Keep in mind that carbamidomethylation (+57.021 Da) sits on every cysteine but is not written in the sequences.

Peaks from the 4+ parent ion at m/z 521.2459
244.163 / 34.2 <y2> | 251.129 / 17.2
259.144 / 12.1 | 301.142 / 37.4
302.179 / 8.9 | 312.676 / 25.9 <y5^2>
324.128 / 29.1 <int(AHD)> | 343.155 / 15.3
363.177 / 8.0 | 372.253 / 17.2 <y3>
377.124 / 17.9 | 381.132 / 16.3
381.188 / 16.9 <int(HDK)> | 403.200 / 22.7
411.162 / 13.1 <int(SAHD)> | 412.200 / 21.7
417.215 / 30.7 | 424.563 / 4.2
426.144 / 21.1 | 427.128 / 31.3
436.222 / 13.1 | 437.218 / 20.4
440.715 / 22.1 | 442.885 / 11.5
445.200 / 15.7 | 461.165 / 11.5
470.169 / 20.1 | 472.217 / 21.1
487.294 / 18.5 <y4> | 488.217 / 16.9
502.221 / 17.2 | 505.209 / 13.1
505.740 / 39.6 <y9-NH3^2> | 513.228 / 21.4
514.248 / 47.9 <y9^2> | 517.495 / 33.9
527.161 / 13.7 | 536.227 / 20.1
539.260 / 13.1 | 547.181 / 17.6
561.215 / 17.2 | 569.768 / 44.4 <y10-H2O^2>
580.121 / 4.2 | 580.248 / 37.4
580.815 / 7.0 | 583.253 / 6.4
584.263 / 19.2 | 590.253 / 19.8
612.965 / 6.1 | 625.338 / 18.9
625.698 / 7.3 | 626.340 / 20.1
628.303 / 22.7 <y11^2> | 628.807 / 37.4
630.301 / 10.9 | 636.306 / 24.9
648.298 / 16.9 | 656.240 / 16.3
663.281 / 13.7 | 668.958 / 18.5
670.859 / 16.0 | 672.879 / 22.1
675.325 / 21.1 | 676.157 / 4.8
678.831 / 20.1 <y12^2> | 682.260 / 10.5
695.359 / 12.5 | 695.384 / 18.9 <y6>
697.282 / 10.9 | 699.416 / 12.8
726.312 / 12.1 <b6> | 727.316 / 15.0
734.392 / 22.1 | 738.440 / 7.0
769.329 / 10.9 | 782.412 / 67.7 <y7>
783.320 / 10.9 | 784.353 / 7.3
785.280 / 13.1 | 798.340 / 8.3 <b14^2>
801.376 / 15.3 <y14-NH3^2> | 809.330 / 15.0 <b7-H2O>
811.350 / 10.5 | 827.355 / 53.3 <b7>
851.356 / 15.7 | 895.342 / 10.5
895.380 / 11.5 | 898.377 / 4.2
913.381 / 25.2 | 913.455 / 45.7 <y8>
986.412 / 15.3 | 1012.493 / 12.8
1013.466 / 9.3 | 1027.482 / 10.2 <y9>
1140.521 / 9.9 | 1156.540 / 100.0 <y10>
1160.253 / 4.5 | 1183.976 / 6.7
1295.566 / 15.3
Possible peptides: {"GKDYN[+0.9840]FTVENMSAHDKPK": "90%"}
Modifications: deamidation on N5; Molecular formula: C90H136N24O31S; Error: +1.0 ppm; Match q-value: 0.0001; Protein match: Outermembrane protein (SAMN05444388_10461, A0A1M5M656); Organism: Flavobacterium johnsoniae

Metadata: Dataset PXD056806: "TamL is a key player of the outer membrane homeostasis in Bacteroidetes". Sample: Flavobacterium johnsoniae. Conditions of this sample: medium: CYE medium. Protease for the digest: trypsin. The instrument in this experiment was timsTOF Pro.